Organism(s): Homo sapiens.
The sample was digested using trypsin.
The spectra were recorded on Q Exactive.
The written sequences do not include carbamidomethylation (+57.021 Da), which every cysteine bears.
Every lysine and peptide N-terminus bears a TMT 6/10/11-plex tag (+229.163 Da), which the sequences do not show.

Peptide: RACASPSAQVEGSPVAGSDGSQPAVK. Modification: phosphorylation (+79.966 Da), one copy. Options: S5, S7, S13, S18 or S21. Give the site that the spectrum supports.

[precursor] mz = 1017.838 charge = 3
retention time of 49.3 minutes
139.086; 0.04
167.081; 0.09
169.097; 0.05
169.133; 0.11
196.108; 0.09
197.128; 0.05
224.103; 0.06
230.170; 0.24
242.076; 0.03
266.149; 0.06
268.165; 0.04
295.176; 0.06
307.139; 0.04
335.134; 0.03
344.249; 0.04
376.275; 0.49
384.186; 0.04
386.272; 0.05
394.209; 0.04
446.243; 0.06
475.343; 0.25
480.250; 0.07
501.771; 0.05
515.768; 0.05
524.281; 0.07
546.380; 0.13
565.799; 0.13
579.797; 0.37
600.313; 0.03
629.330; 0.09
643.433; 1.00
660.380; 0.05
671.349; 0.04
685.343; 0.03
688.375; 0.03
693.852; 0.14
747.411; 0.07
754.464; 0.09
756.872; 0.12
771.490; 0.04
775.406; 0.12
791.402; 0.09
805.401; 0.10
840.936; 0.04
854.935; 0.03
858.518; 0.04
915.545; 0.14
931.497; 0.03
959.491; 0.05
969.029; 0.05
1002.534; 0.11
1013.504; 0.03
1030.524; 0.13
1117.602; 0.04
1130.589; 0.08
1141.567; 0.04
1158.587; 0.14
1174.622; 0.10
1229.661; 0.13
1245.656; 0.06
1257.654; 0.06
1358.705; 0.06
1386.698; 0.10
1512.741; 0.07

The peptide is RACASPSAQVEGS(ph)PVAGSDGSQPAVK, with the modification on S13. What is seen for y9 at 1117.602, y10 at 1174.622 and y11 at 1245.656 fits S13 and does not fit S18. Ion evidence (b9 2+ at 579.797, b11 2+ at 693.852 and b9 at 1158.587) fits S13, not S7. Putting the modification on S13 matches b9 2+ at 579.797, b11 2+ at 693.852 and b9 at 1158.587; putting it on S5 does not.

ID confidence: confident
Peak labels: y1 at 376.275 | y2 at 475.343 | y3 at 546.380 | y4 at 643.433 | y5 at 771.490 | y6 at 858.518 | y7 at 915.545 | y9 at 1117.602 | y10 at 1174.622 | y11 at 1245.656 | b1 at 386.272 | b4 at 688.375 | b5 at 775.406 | b7 at 959.491 | b7 2+ at 480.250 | b8 at 1030.524 | b8 2+ at 515.768 | b9 at 1158.587 | b9 2+ at 579.797 | b10 at 1257.654 | b10 2+ at 629.330 | b11 at 1386.698 | b11 2+ at 693.852 | y5-NH3 at 754.464 | b3-NH3 at 600.313 | b4-NH3 at 671.349 | b8-NH3 at 1013.504 | b9-NH3 at 1141.567 | b11-NH3 2+ at 685.343 | b13-H3PO4 at 1512.741 | b13-H3PO4 2+ at 756.872 | b14-H3PO4 2+ at 805.401 | b15-H3PO4 2+ at 854.935 | a4 at 660.380 | a5 at 747.411 | a7 at 931.497 | a8 at 1002.534 | a9 at 1130.589 | a10 at 1229.661 | a11 at 1358.705 | internal PA at 169.097 | internal PV-CO at 169.133 | internal PV at 197.128 | internal PVA at 268.165 | internal PSAQ at 384.186 | tag ion at 230.170